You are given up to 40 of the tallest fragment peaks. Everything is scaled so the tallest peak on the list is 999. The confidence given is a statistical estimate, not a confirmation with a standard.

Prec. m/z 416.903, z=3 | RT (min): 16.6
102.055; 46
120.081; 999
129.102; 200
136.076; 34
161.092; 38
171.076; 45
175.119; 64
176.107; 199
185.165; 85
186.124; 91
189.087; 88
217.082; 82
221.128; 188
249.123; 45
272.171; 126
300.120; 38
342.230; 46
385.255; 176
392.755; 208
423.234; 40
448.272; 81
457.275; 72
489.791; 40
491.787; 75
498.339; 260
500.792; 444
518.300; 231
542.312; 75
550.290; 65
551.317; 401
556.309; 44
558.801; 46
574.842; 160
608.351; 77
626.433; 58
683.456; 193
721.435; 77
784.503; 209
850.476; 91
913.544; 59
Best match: FTSETGKILPR
Certainty: 99%
Matched intensity: 74%
Bonds covered: 10 of 10
Protein match: Small ribosomal subunit protein bS18 (Amuc_0094, B2ULP5)
Protein positions: 44-54
Assigned peaks: 102.055 = E immonium | 120.081 = F immonium | 161.092 = internal-TS-28 | 171.076 = internal-TS-18 | 175.119 = y1 | 186.124 = internal-GK | 189.087 = internal-TS | 217.082 = internal-SE | 221.128 = a2 | 249.123 = b2 | 272.171 = y2 | 342.230 = y6^2+ | 385.255 = y3 | 392.755 = y7^2+ | 448.272 = y8-18^2+ | 457.275 = y8^2+ | 491.787 = y9-18^2+ | 498.339 = y4 | 500.792 = y9^2+ | 542.312 = y10-18^2+ | 551.317 = y10^2+ | 626.433 = y5 | 683.456 = y6 | 784.503 = y7 | 913.544 = y8
Likely also present: VLGKELGKFTR, charge 3, m/z 416.59; its peaks: 423.234 = y3 | 608.351 = y5 | 721.435 = y6 | 850.476 = y7

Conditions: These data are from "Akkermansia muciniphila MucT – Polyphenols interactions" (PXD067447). Sample: Akkermansia muciniphila ATCC BAA-835. Sample conditions: strain: MucT (ATCC BAA-835); material: cells; medium: basal medium; treatment: vehicle control; time: 21 h. Protein digestion was performed with trypsin. Measured on Orbitrap Exploris 480 (HCD).